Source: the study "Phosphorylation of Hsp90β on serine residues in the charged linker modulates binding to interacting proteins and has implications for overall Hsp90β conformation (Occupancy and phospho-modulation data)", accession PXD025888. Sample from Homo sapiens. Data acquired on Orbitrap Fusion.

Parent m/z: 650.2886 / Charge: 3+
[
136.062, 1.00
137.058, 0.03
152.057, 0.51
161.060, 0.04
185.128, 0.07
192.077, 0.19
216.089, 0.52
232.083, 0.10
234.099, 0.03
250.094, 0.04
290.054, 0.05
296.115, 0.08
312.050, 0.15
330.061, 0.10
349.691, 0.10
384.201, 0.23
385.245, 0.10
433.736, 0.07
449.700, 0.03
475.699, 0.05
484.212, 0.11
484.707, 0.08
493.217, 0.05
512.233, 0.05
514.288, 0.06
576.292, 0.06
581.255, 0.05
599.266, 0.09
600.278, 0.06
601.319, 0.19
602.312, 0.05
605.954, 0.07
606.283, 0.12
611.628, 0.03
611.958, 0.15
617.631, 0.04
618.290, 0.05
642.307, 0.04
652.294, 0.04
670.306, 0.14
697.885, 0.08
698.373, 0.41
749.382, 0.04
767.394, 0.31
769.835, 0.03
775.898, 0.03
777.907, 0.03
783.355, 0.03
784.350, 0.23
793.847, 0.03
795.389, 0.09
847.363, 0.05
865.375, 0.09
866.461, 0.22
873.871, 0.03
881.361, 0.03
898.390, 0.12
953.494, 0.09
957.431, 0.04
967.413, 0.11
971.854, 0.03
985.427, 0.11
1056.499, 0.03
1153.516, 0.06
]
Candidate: ER(+10.01)ESSANNSVS(+79.97)PSESLR(+10.01)
P(correct): 99%
PTMs: a heavy SILAC label on R2, phosphorylation on S11 and a heavy SILAC label on R17
Elemental formula: C60[13C]12H122N17[15N]8O35P
Calculated mass: 1947.8438 Da
Error: +0.1 ppm
Intensity explained: 48%
Bonds covered: 12 of 16
Protein match: Transducin-like enhancer protein 3 (TLE3, Q04726)
Organism: Homo sapiens
Observed mass: 1947.844 Da
Peak annotations:
- y1, 185.128
- y6^2, 349.691
- y7-H3PO4^2, 384.201
- y3, 385.245
- y8-H3PO4^2, 433.736
- b8^2, 449.700
- b9-H2O^2, 484.212
- b9-NH3^2, 484.707
- b9^2, 493.217
- b4, 512.233
- y4, 514.288
- b5-H2O, 581.255
- b5, 599.266
- b5 iso1, 600.278
- y5, 601.319
- y5 iso1, 602.312
- parent-H3PO4^3, 617.631
- a6, 642.307
- b6-H2O, 652.294
- b6, 670.306
- y6, 698.373
- y7-H3PO4, 767.394
- b7, 784.350
- y7-H2O, 847.363
- y7, 865.375
- y8-H3PO4, 866.461
- b16-H2O^2, 873.871
- b8-NH3, 881.361
- b8, 898.390
- y9-H3PO4, 953.494
- a9, 957.431
- b9-H2O, 967.413
- b9, 985.427
- b11-H3PO4, 1153.516